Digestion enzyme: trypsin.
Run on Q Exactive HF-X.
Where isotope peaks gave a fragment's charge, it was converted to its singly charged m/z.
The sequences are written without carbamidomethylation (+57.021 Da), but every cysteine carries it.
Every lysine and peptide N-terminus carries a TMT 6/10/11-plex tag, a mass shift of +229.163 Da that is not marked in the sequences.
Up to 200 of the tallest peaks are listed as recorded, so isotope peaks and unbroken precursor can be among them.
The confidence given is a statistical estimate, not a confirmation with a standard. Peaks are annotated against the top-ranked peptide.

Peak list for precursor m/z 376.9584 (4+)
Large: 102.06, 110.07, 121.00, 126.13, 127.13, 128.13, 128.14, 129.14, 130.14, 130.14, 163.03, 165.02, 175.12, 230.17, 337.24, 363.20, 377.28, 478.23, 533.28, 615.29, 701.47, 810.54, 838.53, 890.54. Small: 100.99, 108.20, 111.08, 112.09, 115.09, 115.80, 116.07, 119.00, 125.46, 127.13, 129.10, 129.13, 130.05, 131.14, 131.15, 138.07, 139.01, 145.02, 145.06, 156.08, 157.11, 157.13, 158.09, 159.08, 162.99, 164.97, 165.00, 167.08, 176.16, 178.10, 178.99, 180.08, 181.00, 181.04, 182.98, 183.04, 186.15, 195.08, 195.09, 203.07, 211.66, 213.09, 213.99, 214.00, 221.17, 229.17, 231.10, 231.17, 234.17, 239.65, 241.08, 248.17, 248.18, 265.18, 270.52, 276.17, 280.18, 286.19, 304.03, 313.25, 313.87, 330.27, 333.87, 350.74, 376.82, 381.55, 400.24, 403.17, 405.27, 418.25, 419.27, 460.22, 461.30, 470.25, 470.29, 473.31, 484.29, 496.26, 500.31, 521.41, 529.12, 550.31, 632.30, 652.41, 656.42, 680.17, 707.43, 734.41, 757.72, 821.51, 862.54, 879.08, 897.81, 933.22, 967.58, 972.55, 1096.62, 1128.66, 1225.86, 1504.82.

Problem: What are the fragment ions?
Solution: Imm-H at 110.07 | intact tag at 230.17 | b4+ at 890.54 | b3+ at 533.28 | y4+ at 478.23 | y3+ at 363.20 | tag reporter at 128.14 | y1+ at 175.12 | tag reporter at 129.14 | tag reporter at 130.14 | tag reporter at 128.13 | tag reporter at 126.13 | tag reporter at 127.13 | y5+ at 615.29 | tag reporter at 130.14 | tag reporter at 127.13 | tag reporter at 131.15 | a4+ at 862.54 | tag reporter at 131.14 | precursor+ at 1504.82 | y1-NH3+ at 158.09 | y6+ at 972.55 | b2+ at 418.25 | y4-H2O+ at 460.22 | y2+ at 276.17 | Imm-H iso1 at 111.08 | intact tag iso1 at 231.17 | Imm-R-NH3 at 112.09 | b2-H2O+ at 400.24 | b6+++ at 381.55 | tag reporter at 129.13 | y1-H2O+ at 157.11

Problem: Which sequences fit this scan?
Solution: {"TSDKHDSTR": "almost certain, 99%"}

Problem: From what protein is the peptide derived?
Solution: E3 ubiquitin-protein ligase RBBP6 (RBBP6, Q7Z6E9), residues 1452 to 1460.

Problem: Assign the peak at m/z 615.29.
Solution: The ion at m/z 615.29 is y5+, corresponding to the last 5 residues (HDSTR), charge 1+.

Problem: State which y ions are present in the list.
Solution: y1, y2, y3, y4, y5 and y6.